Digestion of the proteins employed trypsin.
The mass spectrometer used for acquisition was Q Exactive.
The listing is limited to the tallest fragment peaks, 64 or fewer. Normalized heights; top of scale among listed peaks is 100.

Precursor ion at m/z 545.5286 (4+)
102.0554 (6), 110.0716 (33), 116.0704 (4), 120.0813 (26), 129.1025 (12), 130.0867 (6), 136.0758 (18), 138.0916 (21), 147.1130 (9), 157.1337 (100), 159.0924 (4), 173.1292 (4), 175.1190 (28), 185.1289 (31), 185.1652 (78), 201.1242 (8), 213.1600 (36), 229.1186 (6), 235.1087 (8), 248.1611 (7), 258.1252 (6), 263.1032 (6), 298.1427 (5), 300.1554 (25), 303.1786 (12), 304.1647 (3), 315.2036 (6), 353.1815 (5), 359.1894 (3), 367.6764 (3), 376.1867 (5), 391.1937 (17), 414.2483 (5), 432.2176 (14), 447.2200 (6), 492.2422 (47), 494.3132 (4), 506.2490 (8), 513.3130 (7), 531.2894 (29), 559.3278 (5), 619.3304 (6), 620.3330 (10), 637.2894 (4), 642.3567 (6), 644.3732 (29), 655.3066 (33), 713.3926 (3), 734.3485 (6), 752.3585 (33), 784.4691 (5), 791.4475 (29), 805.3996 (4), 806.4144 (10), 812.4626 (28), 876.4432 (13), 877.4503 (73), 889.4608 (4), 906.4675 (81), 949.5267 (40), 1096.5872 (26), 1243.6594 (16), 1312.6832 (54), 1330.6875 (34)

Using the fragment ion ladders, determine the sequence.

The precursor has m/z 545.5286 and charge 4+, which gives a neutral mass of 2178.085 Da.

The y-ion series, read from the C-terminus, with a start of 19.018 (water plus a proton):
y1 175.1190: +156.1012 = R
y2 304.1647: +129.0457 = E
y3 391.1937: +87.0290 = S
y4 492.2422: +101.0485 = T
y5 655.3066: +163.0644 = Y
y6 752.3585: +97.0519 = P
Whole peptide (MH+) minus the last y ion: 1426.73 = an unread stretch

b series, N-terminal end first, starting from the mass of a proton (1.007):
b ion 414.2483: +413.2410 = an unread stretch
b ion 513.3130: +99.0647 = V
b ion 642.3567: +129.0437 = E
b ion 713.3926: +71.0359 = A
b ion 812.4626: +99.0700 = V
b ion 949.5267: +137.0641 = H
b ion 1096.5872: +147.0605 = F
b ion 1243.6594: +147.0722 = F
b ion 1330.6875: +87.0281 = S

The complement of y 752.3585 lies 97.05 from b 1330.6875: P

The steps fix {413.2410}VEAVHFFSPPYTSER, where a mass stands for residues that they leave open.

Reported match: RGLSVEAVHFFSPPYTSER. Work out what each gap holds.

413.2410: RGLS, 413.239 by calculation
Its calculated mass is 2178.086 Da, and the precursor gives 2178.085.

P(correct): 99%
Peak annotations: 102.06 = Imm-E | 110.07 = Imm-H | 120.08 = Imm-F | 136.08 = Imm-Y | 175.12 = y1 | 300.16 = VEA internal | 304.16 = y2 | 367.68 = y6-H2O^2+ | 391.19 = y3 | 414.25 = b4 | 492.24 = y4 | 513.31 = b5 | 637.29 = y5-H2O | 642.36 = b6 | 655.31 = y5 | 713.39 = b7 | 734.35 = y6-H2O | 752.36 = y6 | 784.47 = a8 | 812.46 = b8 | 949.53 = b9 | 1096.59 = b10 | 1243.66 = b11 | 1312.68 = b12-H2O | 1330.69 = b12